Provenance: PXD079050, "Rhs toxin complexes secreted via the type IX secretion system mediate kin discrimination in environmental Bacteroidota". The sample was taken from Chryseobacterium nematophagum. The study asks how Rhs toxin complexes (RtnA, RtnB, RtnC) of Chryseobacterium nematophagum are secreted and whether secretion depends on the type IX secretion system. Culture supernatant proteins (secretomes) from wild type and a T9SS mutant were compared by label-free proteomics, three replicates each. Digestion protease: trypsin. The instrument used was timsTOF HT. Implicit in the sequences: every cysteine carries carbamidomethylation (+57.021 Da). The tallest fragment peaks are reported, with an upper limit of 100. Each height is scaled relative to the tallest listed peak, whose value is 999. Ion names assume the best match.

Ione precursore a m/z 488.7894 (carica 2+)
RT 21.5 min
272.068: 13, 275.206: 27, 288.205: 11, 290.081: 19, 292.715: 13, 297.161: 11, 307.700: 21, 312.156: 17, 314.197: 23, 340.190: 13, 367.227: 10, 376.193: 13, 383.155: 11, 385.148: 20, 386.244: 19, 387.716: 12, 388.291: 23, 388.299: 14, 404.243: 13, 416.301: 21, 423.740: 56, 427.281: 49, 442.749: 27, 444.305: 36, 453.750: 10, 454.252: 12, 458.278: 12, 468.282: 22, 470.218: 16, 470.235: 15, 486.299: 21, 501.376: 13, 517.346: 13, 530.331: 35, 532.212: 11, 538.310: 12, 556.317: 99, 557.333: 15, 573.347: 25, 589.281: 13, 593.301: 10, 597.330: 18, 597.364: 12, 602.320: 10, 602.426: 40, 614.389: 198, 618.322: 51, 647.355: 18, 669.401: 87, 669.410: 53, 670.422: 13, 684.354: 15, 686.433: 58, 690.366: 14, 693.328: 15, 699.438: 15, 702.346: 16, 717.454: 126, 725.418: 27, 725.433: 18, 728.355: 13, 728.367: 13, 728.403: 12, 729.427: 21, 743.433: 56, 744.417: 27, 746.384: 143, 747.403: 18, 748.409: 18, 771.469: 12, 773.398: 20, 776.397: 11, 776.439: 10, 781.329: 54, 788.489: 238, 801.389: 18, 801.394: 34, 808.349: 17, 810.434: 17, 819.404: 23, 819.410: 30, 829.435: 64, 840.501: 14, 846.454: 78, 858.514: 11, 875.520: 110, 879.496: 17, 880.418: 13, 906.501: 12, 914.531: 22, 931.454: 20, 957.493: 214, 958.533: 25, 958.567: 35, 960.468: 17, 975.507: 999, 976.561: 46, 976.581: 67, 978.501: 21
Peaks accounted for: 275.206 = y2 | 388.291 = y3 | 501.376 = y4 | 602.426 = y5 | 717.454 = y6 | 788.489 = y7 | 875.520 = y8 | 589.281 = b6 | 292.715 = y5-H2O^2 | 699.438 = y6-H2O | 771.469 = y7-NH3 | 684.354 = b7-H2O
Putative IDs:
  TSADTILKK (99%)
Monoisotopic mass: 975.5601 Da; Share of listed intensity explained: 15%; Bonds covered: 7 of 8; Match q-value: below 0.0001; Measured neutral mass: 975.564 Da; Residues whose order the peaks leave open: none